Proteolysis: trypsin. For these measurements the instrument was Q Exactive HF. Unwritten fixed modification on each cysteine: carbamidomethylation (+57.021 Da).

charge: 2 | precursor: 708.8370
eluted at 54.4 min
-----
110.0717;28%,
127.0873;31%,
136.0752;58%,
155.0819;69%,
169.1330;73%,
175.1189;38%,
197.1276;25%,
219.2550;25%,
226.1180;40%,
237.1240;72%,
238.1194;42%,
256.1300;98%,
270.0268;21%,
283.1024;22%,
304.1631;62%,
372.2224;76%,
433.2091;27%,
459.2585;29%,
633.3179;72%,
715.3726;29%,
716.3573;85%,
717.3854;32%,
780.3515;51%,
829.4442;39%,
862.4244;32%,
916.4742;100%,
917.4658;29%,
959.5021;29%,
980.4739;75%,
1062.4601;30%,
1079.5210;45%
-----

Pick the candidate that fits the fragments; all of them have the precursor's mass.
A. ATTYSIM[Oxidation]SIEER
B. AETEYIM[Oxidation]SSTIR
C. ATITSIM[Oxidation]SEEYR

A, namely ATTYSIM[Oxidation]SIEER.

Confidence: 99%
What each peak is: 136.0752 (imm. Y), 155.0819 (b2-H2O), 175.1189 (y1), 256.1300 (b3-H2O), 304.1631 (y2), 433.2091 (y3), 633.3179 (y5), 716.3573 (y6-CH4SO), 780.3515 (y6), 829.4442 (y7-CH4SO), 916.4742 (y8-CH4SO), 980.4739 (y8)
Likely co-fragmented peptide: LGPVQYEGNHAMLGAQSPQK, charge 3, m/z 709.02; its peaks: 372.2224 (y3), 459.2585 (y4), 715.3726 (y7), 959.5021 (y9)